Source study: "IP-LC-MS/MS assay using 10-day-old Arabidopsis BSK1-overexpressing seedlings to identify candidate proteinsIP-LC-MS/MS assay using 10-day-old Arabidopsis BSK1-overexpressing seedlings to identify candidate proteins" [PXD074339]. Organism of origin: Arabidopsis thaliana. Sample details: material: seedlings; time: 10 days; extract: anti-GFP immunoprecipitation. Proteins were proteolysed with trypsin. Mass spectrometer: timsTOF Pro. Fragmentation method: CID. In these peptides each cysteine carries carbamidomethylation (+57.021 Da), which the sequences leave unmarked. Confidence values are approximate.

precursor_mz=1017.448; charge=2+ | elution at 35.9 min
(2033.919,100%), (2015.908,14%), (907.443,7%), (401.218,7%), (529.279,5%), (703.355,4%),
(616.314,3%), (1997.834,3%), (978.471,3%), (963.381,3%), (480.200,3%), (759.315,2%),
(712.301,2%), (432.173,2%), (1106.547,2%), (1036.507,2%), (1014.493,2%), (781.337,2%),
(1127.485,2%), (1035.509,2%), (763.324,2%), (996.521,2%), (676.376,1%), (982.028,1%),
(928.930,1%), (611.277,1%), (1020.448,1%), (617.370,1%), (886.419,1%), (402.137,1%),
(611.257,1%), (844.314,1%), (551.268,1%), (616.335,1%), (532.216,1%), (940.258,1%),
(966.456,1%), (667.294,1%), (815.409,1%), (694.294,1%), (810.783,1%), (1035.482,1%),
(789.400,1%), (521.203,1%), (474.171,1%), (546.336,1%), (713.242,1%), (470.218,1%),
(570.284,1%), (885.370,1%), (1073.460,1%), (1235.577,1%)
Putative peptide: FDSFNTSEAGAGFSSQPER
Certainty: confident, 99%
Other candidates: none
Mods: none | Elemental formula: C87H124N24O33 | Monoisotopic mass: 2032.8763 Da | Intensity explained: 21% | Cleavages seen: 12 of 18 | Neutral mass: 2032.881 Da
Fragment annotation: {"401.218": "y3", "529.279": "y4", "611.257": "b5", "616.314": "y5", "694.294": "b6-H2O", "703.355": "y6", "712.301": "b6", "781.337": "b7-H2O", "886.419": "y17^2", "907.443": "y8", "978.471": "y9", "1035.482": "y10", "1106.547": "y11", "1127.485": "b11", "1235.577": "y12"}